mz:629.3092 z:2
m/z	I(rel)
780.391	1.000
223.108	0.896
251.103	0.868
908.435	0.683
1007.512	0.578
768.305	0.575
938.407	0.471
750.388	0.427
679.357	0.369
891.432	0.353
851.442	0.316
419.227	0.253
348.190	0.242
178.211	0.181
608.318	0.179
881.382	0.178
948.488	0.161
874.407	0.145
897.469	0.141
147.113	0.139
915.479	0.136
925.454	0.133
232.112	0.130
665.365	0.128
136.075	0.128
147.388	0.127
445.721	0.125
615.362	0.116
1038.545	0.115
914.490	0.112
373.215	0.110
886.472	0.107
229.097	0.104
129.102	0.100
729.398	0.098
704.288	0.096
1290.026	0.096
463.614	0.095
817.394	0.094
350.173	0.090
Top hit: SYVQDFVASGGK [0.99]
Calculated mass: 1256.6037 Da; Error: +0.1 ppm; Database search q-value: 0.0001; Residues whose order the peaks leave open: S1-Y2, F6-V7, S9-G11
Identified fragments: 147.113 = y1, 348.190 = y4, 419.227 = y5, 665.365 = y7, 780.391 = y8, 908.435 = y9, 1007.512 = y10, 251.103 = b2, 350.173 = b3, 129.102 = y1-18, 891.432 = y9-17, 445.721 = y9-18^2, 223.108 = a2, 136.075 = immonium Y

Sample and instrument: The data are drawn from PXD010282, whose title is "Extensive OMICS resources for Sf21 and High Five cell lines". The study covers Spodoptera frugiperda and Trichoplusia ni. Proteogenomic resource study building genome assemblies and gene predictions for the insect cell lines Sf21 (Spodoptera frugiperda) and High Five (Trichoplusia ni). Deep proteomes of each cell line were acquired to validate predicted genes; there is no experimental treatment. Sample details: strain: High Five; material: cells; extract: tryptic peptides, high pH reversed-phase prefractionated; method: MaxQuant Andromeda peak list, HCD FTMS. The peptides come from proteins digested with trypsin. Multiply charged fragments may be listed at their singly charged m/z, since the data were charge-deconvoluted.